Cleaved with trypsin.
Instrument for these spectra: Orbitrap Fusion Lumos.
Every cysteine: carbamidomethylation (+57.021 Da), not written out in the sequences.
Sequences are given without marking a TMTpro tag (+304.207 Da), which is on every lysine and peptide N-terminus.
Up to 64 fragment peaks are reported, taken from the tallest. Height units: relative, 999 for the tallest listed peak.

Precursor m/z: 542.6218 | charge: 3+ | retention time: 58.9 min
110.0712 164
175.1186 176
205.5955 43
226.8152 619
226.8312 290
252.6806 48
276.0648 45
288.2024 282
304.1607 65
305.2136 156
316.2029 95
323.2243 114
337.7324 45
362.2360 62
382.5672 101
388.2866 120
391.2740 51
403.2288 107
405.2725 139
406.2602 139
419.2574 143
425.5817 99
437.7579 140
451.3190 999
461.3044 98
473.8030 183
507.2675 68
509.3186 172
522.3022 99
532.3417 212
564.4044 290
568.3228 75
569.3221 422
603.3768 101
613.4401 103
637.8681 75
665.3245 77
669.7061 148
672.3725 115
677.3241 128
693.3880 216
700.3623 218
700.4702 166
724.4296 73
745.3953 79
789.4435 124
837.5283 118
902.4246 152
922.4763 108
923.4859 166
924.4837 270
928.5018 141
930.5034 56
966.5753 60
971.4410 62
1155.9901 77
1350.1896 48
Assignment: TYMSDCLK
Match confidence: 99%
Mods: only the fixed ones
Chemical formula: C58[13C]14H118N12[15N]4O21S2
Precursor neutral mass: 1624.844 Da
Order not fixed by the main ion series: S4-D5
Fragment matches: 305.2136 (cleaved tag) | 406.2602 (b1) | 451.3190 (y1) | 564.4044 (y2) | 569.3221 (b2) | 672.3725 (a3) | 700.3623 (b3) | 724.4296 (y3) | 902.4246 (b5)